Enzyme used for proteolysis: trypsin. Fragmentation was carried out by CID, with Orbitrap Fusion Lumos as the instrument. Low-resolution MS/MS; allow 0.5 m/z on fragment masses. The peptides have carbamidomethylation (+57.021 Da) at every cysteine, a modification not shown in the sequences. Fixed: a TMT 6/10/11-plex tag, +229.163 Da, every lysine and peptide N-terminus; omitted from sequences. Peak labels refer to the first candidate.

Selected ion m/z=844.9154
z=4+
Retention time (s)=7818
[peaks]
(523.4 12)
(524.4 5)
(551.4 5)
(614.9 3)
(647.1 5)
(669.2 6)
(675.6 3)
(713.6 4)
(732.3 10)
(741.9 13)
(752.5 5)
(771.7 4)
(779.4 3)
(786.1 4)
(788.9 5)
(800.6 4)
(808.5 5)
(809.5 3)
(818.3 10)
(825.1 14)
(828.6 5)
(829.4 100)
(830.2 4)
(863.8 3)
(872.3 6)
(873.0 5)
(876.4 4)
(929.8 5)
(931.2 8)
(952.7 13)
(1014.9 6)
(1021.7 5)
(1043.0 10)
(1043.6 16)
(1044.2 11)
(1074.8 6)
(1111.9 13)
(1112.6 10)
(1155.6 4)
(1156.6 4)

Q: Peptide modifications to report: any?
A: Yes - oxidation on M6.

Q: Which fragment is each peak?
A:
| m/z | ion |
|---|---|
| 523.4 | y2 |
| 752.5 | y4 |
| 872.3 | y12^2 |
| 929.8 | y13^2 |
| 1014.9 | y15^2 |
| 1043.0 | y16^2 |
| 1111.9 | y17^2 |
| 551.4 | b3 |
| 808.5 | b5 |
| 1155.6 | b8 |
| 818.3 | b13^2 |
| 1156.6 | b18^2 |
| 524.4 | y2 iso1 |
| 809.5 | b5 iso1 |

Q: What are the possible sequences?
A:
- ASYPCM[Oxidation]SLHGGIDQYDRDSIINDFK 0.99

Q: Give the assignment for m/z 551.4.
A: Peak at m/z 551.4, assigned b3: the first 3 residues (ASY), charge 1+.

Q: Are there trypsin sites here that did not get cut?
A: 1 (after R17).

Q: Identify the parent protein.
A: Probable ATP-dependent RNA helicase DDX46 (DDX46, Q7L014), residues 642 to 666.